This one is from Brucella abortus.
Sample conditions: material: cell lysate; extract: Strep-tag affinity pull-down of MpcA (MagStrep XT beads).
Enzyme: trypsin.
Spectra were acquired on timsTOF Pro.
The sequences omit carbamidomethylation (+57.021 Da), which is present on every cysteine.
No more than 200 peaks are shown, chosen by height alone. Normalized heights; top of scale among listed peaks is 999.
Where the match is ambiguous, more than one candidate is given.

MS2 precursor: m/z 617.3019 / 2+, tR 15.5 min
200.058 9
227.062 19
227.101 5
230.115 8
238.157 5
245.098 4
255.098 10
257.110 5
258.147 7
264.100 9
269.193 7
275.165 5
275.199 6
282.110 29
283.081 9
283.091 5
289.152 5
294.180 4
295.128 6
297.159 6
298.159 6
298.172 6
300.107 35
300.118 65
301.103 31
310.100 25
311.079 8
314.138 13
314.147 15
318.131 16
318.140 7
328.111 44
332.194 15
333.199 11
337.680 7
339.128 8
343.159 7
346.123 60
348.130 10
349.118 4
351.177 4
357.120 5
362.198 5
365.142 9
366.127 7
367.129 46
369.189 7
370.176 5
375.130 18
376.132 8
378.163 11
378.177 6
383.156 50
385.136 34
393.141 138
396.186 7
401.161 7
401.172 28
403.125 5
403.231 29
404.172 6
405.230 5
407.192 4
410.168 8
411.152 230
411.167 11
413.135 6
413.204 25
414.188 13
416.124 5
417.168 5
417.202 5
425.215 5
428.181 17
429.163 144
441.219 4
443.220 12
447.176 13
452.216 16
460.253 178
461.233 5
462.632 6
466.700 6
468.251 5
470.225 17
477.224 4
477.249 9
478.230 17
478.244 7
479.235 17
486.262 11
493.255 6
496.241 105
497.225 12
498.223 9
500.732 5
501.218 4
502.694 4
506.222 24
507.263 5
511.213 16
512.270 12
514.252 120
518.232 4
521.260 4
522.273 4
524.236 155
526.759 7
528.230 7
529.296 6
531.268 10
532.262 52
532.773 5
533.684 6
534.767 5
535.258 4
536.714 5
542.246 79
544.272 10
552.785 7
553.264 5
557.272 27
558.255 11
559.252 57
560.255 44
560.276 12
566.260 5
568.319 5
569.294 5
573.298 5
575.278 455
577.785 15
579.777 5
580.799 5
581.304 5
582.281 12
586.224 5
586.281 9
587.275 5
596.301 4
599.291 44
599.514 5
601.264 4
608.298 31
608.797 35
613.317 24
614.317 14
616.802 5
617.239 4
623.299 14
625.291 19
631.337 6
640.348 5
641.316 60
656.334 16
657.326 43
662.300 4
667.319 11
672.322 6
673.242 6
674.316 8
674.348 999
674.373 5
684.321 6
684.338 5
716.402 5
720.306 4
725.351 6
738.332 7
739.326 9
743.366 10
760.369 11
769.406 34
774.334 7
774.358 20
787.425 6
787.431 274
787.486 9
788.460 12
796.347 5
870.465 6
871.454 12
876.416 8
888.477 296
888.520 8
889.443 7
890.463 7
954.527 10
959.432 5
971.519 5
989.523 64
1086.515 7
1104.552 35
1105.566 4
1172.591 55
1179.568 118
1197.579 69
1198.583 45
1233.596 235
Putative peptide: EN[Deamidated]TTIVDGAGQK
Est. probability: 0.98
Next best: none
Mods: deamidation on N2; Molecular formula: C50H84N14O22; Theoretical neutral mass: 1232.5885 Da; Precursor mass error: +0.6 ppm; Explained intensity: 55%; Bonds covered: 10 of 11; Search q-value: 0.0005; Source protein: Chaperonin GroEL (groEL, P0CB35); Protein positions: 328-339; Order taken from the database: Q11-K12
Assignments: b2-18 = 227.062; y2-17 = 258.147; GAGQ internal = 314.147; a3 = 318.131; b3-18 = 328.111; y3 = 332.194; y7(2+) = 337.680; VDGA internal = 343.159; b3 = 346.123; y4 = 403.231; b4-18 = 429.163; y5-17 = 443.220; b4 = 447.176; y5 = 460.253; y10-18(2+) = 486.262; b5-18 = 542.246; y11-17(2+) = 544.272; y11(2+) = 552.785; y6-18 = 557.272; y6-17 = 558.255; y6 = 575.278; p-18(2+) = 608.298; p-17(2+) = 608.797; b6-18 = 641.316; y7-18 = 656.334; y7-17 = 657.326; y7 = 674.348; b7 = 774.358; y8 = 787.431; y9-18 = 870.465; y9-17 = 871.454; y9 = 888.477; b10 = 959.432; y10-18 = 971.519; y10 = 989.523; y11 = 1104.552; p = 1233.596